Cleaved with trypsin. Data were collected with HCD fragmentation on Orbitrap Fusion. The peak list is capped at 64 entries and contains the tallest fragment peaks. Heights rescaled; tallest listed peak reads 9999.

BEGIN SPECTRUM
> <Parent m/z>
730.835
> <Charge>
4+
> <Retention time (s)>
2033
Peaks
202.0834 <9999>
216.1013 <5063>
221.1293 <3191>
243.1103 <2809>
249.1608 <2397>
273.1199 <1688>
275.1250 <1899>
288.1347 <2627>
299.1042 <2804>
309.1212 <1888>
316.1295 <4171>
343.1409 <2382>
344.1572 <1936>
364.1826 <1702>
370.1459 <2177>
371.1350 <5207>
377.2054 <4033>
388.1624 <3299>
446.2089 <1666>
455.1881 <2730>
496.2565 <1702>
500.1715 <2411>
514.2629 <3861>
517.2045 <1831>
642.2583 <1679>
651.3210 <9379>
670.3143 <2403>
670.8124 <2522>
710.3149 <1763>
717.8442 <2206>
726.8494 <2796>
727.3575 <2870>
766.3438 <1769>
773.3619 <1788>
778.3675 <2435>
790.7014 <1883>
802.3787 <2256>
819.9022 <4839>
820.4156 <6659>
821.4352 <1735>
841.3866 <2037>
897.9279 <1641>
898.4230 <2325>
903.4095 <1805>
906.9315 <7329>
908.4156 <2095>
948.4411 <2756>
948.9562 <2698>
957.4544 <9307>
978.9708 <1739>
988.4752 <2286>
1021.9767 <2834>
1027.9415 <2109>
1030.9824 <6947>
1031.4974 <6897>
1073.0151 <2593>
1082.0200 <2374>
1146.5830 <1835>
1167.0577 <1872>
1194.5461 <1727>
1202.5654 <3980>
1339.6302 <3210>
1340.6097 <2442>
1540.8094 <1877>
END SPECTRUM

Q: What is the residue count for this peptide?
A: Peptide length = 25 residues.

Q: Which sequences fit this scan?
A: SNWEAGNTFTC[Propionamide]SVLHEGLHN[Deamidated]HHTEK (prob. 98%)

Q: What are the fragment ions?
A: 202.0834 is b2 | 651.3210 is y5 | 957.4544 is y16^2 | 906.9315 is y15^2 | 1030.9824 is y17^2 | 371.1350 is b3-17 | 819.9022 is y14^2 | 316.1295 is internal WE | 377.2054 is y3 | 1202.5654 is y10 | 514.2629 is y4 | 388.1624 is b3 | 1339.6302 is y11 | 727.3575 is y12^2 13C | 1021.9767 is y17-18^2 | 243.1103 is internal AGN | 726.8494 is y12^2 | 948.4411 is y16-18^2 | 288.1347 is internal WE-28 | 1073.0151 is y18-17^2 | 670.8124 is y11^2 13C | 778.3675 is y20^3 | 500.1715 is b4-17 | 670.3143 is y11^2 | 898.4230 is y15-17^2 | 717.8442 is y12-18^2 | 370.1459 is b3-18 | 344.1572 is internal AGNT | 275.1250 is internal HH | 1167.0577 is y20^2 | 517.2045 is b4 | 903.4095 is y7 | 766.3438 is y6 | 496.2565 is y4-18 | 273.1199 is internal GNT | 897.9279 is y15-18^2